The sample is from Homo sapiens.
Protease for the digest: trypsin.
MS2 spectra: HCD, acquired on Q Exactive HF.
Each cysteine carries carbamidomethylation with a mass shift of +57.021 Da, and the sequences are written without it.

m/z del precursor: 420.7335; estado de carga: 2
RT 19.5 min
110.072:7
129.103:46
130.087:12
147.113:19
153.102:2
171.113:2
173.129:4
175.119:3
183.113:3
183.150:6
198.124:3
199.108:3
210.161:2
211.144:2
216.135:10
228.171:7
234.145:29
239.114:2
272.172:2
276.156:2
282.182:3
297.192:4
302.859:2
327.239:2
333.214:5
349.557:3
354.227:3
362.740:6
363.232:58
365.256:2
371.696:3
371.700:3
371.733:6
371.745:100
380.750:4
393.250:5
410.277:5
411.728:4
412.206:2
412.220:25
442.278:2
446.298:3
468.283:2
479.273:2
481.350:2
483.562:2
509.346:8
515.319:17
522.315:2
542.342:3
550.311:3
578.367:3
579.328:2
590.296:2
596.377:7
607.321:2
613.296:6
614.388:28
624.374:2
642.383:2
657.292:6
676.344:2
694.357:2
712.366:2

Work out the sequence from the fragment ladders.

Precursor (2+) at m/z 420.7335: neutral mass 839.452 Da.

Beginning at water plus a proton (19.018), read the y ions from the C-terminus:
y1 147.113: +128.095 = K
y2 234.145: +87.032 = S
y3 333.214: +99.069 = V
y4 446.298: +113.084 = L/I
y5 613.296: +166.998 = S(+79.97)
y6 712.366: +99.070 = V
Beyond the last y ion, up to the whole peptide (MH+): 128.09 = K

Series: b; read from: N-terminus; start: a proton (1.007):
b2 228.171: +227.164 = a gap, perhaps K + V
b 607.321: +379.150 = an unassigned stretch
b 694.357: +87.036 = S
Gap between the last b ion and the whole peptide (MH+, less water): 128.09 = K

The peptide that matches is KVS[Phospho]IVSK, with a calculated mass of 839.452 Da. Caveat: nothing in these steps tells L from I.

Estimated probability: 99%
Fragment annotation:
- p-H3PO4^2, 371.745
- y1-H2O, 129.103
- y2, 234.145
- y6-H3PO4, 614.388
- p-NH3^2, 412.220
- y1, 147.113
- y5-H3PO4, 515.319
- y1-NH3, 130.087
- y2-H2O, 216.135
- b5-H3PO4, 509.346
- b6-H3PO4, 596.377
- b2, 228.171
- y5, 613.296
- y3, 333.214
- b4-H3PO4, 410.277
- b3-H3PO4, 297.192
- p-H2O^2, 411.728
- y4, 446.298
- a5, 579.328
- y6, 712.366
- b5, 607.321
- b2-NH3, 211.144
- b5-NH3, 590.296
- b6-H2O, 676.344
- b6, 694.357
- b2-H2O, 210.161